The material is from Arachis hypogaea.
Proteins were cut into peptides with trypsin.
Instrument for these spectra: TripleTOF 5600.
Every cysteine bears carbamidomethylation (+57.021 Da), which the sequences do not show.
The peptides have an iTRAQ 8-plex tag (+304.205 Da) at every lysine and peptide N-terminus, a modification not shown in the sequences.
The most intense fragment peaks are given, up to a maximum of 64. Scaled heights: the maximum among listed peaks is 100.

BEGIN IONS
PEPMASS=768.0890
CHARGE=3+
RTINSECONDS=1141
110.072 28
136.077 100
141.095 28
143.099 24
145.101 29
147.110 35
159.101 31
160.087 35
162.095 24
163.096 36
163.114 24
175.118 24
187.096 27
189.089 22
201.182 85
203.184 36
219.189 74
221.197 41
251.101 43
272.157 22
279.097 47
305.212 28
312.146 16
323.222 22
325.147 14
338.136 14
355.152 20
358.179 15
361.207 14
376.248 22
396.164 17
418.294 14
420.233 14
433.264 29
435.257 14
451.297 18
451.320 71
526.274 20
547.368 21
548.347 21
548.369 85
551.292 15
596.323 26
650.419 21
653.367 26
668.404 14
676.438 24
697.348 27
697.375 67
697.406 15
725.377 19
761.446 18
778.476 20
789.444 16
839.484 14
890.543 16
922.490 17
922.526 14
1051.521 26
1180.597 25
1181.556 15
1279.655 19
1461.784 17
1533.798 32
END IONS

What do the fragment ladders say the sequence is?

The precursor at m/z 768.0890 with charge 3+ has a neutral mass of 2301.245 Da.

With water plus a proton (19.018) as the starting point, the y ladder from the C-terminus reads:
y1 451.320: +432.302 = K(+304.21)
y2 548.369: +97.049 = P
y3 676.438: +128.069 = Q
y4 839.484: +163.046 = Y
Taking the last y ion from MH+ leaves 1462.77 = a gap, not read here

Starting from a proton (1.007), the b series reads from the N-terminus:
b1 376.248: +375.241 = A with the terminal +304.21
b2 433.264: +57.016 = G
b3 596.323: +163.059 = Y
b4 697.375: +101.052 = T
b6 922.490: +225.115 = a gap that could be P + Q
b7 1051.521: +129.031 = E

Joining the ladders at b 1051.521 and y 839.484: 412.25 = a gap, not read here

Partial sequence: AGYT<gap 225.115>E<gap 412.25>YQPK.

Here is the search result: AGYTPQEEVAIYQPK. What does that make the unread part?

225.115 = PQ (calculated 225.111)
412.25 = EVAI (calculated 412.232)
The whole peptide comes to 2301.247 Da, against 2301.245 measured.

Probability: 99%
Peak annotations: 136.077: imm Y | 548.369: y2 | 451.320: y1 | 697.375: b4 | 433.264: b2 | 305.212: intact tag | 596.323: b3 | 1051.521: b7 | 1180.597: b8 | 676.438: y3 | 376.248: b1 | 1279.655: b9 | 922.490: b6 | 839.484: y4